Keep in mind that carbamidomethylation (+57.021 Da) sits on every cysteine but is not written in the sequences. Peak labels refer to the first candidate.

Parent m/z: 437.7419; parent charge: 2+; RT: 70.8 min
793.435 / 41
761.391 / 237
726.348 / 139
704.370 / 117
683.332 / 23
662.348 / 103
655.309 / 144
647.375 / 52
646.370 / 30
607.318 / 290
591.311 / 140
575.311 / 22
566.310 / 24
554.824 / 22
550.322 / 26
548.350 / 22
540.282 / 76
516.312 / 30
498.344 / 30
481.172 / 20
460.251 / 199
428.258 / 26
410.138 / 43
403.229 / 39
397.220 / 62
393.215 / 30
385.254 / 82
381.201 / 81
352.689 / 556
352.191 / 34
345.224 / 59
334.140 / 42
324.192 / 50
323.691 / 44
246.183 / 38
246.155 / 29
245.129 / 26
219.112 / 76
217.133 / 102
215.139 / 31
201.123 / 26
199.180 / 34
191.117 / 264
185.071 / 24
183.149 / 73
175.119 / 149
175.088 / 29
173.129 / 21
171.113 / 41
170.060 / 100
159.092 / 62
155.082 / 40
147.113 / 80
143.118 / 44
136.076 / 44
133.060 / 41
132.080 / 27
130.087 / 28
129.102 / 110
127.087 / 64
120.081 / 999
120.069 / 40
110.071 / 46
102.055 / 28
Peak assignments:
175.12: y1+ +R
246.16: y2+ +A
345.22: y3+ +V
460.25: y4+ +D
607.32: y5+ +F
704.37: y6+ +P
352.69: y6++
761.39: y7+ +G
381.20: y7++
171.11: b2+ +LG
397.22: b4-H2O+
143.12: a2+
127.09: int(GP-CO)
155.08: int(GP)
217.13: int(PF-CO)
245.13: int(PF)
120.08: immonium F
Ranked matches:
1) LGPFDVAR - 0.99
Modifications: none; Elemental formula: C40H63N11O11; Calculated monoisotopic mass: 873.4709 Da; Explained intensity: 55%; Cleavages seen: 7 of 7; Measured neutral mass: 873.469 Da
Probably mixed in: FADFM[+15.9949]VK [z=2] - y1+ 147.11, b2+ 219.11, y2+ 246.18, b3+ 334.14, y3+ 393.22, y4+ 540.28, y5+ 655.31, y6+ 726.35

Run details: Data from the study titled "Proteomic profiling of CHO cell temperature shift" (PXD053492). Species: Cricetulus griseus. Recorded for this sample: strain: CHO-K1 (monoclonal antibody producing); material: cells; medium: SFM-II; treatment: 37 °C (no shift). The protease here was trypsin. Fragmentation by HCD; spectra measured on Orbitrap Eclipse.